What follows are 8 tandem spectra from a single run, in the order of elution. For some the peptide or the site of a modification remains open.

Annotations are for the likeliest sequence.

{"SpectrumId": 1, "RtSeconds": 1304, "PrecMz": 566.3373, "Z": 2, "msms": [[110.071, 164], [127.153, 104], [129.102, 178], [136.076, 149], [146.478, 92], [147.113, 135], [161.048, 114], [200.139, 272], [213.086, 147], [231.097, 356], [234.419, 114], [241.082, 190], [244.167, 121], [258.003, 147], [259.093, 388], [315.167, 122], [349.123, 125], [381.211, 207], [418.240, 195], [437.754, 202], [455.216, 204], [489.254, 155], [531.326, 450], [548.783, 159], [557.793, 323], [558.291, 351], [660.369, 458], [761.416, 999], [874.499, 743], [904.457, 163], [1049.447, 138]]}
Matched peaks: none
Peptide candidates: no peptide assigned

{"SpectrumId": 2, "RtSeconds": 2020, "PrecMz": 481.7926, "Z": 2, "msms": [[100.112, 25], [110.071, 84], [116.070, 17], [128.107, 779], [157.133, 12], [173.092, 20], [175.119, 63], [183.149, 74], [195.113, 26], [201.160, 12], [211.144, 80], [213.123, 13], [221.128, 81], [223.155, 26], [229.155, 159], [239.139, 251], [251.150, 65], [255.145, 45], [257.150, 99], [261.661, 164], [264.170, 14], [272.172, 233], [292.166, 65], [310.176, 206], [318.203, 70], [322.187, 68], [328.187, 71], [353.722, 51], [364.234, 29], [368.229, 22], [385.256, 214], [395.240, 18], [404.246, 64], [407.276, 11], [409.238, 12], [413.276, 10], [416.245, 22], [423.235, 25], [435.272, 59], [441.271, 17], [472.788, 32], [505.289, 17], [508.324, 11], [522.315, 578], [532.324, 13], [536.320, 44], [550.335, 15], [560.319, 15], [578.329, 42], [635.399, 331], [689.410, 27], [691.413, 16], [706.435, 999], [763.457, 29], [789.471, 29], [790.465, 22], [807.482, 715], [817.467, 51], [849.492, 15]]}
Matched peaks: none
Peptide candidates: unidentified

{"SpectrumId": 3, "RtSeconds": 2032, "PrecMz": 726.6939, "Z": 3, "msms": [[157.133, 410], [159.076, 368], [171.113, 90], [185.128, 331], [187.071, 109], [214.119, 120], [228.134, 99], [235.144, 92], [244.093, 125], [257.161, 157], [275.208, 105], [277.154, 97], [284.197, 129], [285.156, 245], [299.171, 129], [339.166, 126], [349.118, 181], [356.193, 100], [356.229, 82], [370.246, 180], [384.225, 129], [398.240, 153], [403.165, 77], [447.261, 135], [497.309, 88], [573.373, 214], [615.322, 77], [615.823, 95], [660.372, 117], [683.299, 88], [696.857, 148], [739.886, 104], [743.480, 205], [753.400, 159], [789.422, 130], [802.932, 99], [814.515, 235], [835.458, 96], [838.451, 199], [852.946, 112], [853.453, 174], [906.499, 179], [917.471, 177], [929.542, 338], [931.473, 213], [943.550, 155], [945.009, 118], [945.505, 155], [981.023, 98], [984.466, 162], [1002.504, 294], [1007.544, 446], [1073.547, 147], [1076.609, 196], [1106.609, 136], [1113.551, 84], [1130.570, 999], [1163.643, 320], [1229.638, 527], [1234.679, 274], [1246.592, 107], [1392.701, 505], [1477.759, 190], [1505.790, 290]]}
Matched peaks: none
Peptide candidates: unassigned

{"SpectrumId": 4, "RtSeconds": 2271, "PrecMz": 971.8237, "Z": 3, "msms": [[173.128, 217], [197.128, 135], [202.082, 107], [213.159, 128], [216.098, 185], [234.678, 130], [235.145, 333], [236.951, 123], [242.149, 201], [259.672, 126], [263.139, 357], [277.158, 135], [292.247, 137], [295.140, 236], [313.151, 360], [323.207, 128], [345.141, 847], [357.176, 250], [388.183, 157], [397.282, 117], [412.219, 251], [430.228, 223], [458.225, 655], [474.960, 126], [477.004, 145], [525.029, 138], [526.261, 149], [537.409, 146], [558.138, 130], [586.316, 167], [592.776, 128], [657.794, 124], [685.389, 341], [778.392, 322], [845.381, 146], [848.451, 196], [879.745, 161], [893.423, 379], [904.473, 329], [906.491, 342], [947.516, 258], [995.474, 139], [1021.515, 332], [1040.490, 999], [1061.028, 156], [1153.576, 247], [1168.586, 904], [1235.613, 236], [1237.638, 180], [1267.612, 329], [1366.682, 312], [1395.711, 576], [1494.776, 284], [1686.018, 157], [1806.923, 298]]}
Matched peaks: 778.392 y7, 893.423 y8 +D, 1040.490 y9 +F, 1153.576 y10 +I, 1267.612 y11 +N, 1366.682 y12 +V, 586.316 b5, 685.389 b6 +V, 848.451 b7 +Y, 947.516 b8 +V, 1235.613 b11 +SSN, 295.140 internal PSQ-H2O, 313.151 internal PSQ, 345.141 internal TDQ, 357.176 internal DQL, 388.183 internal VSSN, 412.219 internal PSQV, 458.225 internal TDQL, 526.261 internal PSQVN
Peptide candidates:
1. KTDQLVYVSSNPSQVNIFDSNTESLK (0.90)
Calculated mass: 2912.4403 Da
Error: +3.1 ppm
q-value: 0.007
Order not shown by the fragments: K1-L5, S9-N11, P12-Q14, S20-K26

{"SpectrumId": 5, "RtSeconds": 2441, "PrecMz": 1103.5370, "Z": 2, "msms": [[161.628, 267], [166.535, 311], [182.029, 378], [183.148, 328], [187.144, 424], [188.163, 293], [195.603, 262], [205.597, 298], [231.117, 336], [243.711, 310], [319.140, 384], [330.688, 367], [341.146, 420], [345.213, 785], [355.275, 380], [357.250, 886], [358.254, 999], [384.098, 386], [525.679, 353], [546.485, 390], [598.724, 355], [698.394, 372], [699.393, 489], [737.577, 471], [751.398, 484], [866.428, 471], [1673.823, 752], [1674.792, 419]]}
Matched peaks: 345.213 y3 +PTK, 751.398 y7, 866.428 y8 +D, 1673.823 y17, 187.144 a2, 319.140 internal NGF
Peptide candidates:
1. TINGFAGSGSTSFIDASFTPTK (0.60)

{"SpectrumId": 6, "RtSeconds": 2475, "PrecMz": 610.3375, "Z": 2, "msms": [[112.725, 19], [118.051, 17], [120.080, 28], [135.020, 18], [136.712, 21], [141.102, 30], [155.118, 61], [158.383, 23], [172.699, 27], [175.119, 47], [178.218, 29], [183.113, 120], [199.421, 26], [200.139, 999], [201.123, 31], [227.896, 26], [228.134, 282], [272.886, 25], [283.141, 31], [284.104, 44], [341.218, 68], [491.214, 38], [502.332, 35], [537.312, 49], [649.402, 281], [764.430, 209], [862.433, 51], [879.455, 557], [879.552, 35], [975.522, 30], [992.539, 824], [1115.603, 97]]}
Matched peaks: none
Peptide candidates: unknown

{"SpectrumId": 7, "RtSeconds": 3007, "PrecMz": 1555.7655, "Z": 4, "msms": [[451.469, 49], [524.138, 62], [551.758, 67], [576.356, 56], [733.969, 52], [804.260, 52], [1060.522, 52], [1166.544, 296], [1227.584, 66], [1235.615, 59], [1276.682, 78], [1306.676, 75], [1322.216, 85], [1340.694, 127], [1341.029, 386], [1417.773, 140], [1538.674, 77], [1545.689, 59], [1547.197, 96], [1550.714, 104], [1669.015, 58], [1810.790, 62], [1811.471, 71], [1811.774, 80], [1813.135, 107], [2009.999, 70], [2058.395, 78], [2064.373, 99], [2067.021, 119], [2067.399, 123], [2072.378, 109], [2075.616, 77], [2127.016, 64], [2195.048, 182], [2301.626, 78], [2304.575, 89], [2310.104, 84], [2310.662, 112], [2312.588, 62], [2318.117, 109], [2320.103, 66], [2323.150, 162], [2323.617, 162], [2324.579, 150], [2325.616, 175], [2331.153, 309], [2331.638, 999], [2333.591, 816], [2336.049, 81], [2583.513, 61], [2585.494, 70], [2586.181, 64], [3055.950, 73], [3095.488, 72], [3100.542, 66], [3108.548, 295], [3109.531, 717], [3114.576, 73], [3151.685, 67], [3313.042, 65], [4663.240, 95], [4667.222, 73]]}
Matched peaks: none
Peptide candidates: no peptide assigned

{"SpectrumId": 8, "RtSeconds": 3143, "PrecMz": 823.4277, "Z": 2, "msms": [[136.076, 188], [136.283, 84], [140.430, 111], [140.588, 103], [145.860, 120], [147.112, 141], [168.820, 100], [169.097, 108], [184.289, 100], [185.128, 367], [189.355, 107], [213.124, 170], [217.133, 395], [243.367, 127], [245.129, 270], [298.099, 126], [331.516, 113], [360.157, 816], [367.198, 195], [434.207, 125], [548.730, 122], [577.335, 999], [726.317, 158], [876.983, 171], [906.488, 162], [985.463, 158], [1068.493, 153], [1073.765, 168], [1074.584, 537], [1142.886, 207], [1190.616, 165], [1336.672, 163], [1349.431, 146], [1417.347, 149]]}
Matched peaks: none
Peptide candidates: no confident match

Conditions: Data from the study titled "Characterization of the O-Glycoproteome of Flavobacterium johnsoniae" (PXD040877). The biological material was derived from Flavobacterium johnsoniae UW101. The sample: strain: UW101; extract: SDS-PAGE gel bands, trypsin digest. The protease used was trypsin. Tandem mass spectra were obtained on Orbitrap Fusion Lumos.